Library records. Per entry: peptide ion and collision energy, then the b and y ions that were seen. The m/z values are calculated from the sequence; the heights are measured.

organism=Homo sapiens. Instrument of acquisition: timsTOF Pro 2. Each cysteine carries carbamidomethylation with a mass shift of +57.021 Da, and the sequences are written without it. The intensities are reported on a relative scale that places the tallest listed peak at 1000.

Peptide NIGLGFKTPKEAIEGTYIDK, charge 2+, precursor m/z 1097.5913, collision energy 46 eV
696.356:299 (y6)
730.425:814 (b7)
825.399:1000 (y7)
831.472:763 (b8)
1363.710:598 (y12)

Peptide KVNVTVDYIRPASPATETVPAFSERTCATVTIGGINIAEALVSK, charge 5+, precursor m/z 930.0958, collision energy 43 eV
234.145:601 (y2)
333.213:568 (y3)
446.297:226 (y4)
460.248:354 (b8++)
542.330:202 (b5)
646.377:671 (y6)
678.885:910 (b12++)
717.414:317 (y7)
722.401:671 (b13++)
806.446:370 (b15++)
830.498:202 (y8)
856.970:444 (b16++)
919.488:268 (b8)
921.491:362 (b17++)
944.541:1000 (y9)
972.015:407 (b18++)
1021.549:601 (b19++)
1057.625:91 (y10)
1102.091:432 (y21++)
1105.594:407 (b21++)
1114.647:399 (y11)
1171.668:675 (y12)
1284.752:177 (y13)
1303.186:395 (y25++)
1385.800:268 (y14)
1631.332:144 (b30++)

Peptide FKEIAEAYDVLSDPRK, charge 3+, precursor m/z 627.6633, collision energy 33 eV
258.150:310 (y4++)
358.208:370 (y6++)
395.211:254 (b7++)
400.267:1000 (y3)
405.213:795 (b3)
515.294:96 (y4)
518.297:396 (b4)
534.256:416 (b9++)
582.306:274 (y10++)
583.790:267 (b10++)
589.334:310 (b5)
602.326:637 (y5)
682.346:251 (y12++)
715.410:693 (y6)
718.377:221 (b6)
738.888:356 (y13++)
789.414:449 (b7)
803.410:158 (y14++)
814.478:323 (y7)
867.457:429 (y15++)
929.505:168 (y8)
952.477:145 (b8)
1067.504:135 (b9)
1092.568:327 (y9)
1163.605:205 (y10)
1166.573:304 (b10)

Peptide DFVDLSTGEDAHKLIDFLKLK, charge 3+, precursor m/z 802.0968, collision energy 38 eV
263.103:546 (b2)
362.171:256 (b3)
388.292:357 (y3)
477.198:717 (b4)
501.376:291 (y4)
590.282:248 (b5)
627.900:488 (y10++)
648.444:357 (y5)
677.314:54 (b6)
720.932:453 (y12++)
763.471:372 (y6)
778.362:368 (b7)
785.454:217 (y13++)
813.964:864 (y14++)
864.488:434 (y15++)
908.004:1000 (y16++)
964.426:85 (b9)
964.546:833 (y17++)
1022.060:279 (y18++)
1071.594:601 (y19++)
1117.734:349 (y9)
1129.589:391 (b20++)
1145.128:252 (y20++)
1325.830:105 (y11)
1440.857:229 (y12)

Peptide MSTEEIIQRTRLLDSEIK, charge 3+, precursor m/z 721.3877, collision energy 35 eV
260.197:282 (y2)
352.695:212 (y6++)
476.271:179 (y4)
537.811:259 (y9++)
578.213:209 (b5)
673.348:74 (b11++)
704.383:229 (y6)
792.975:447 (y13++)
843.946:929 (b14++)
857.497:288 (y14++)
887.462:250 (b15++)
922.018:74 (y15++)
951.983:1000 (b16++)
972.542:303 (y16++)
973.568:565 (y8)
1008.525:103 (b17++)
1016.058:312 (y17++)

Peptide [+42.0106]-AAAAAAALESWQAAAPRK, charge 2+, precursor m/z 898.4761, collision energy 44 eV
256.129:939 (b3)
327.166:763 (b4)
398.203:847 (b5)
400.267:672 (y3)
469.241:435 (b6)
471.304:221 (y4)
540.278:550 (b7)
542.341:313 (y5)
613.378:496 (y6)
653.362:947 (b8)
741.437:344 (y7)
782.404:1000 (b9)
869.436:626 (b10)
927.516:244 (y8)
1014.548:450 (y9)
1143.591:450 (y10)
1327.712:420 (y12)
1398.749:206 (y13)
1649.839:275 (b17)

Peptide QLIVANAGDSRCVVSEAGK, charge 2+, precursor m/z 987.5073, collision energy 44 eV
275.171:1000 (y3)
355.234:661 (b3)
525.340:435 (b5)
710.420:600 (b7)
1092.547:557 (y10)
1264.595:504 (y12)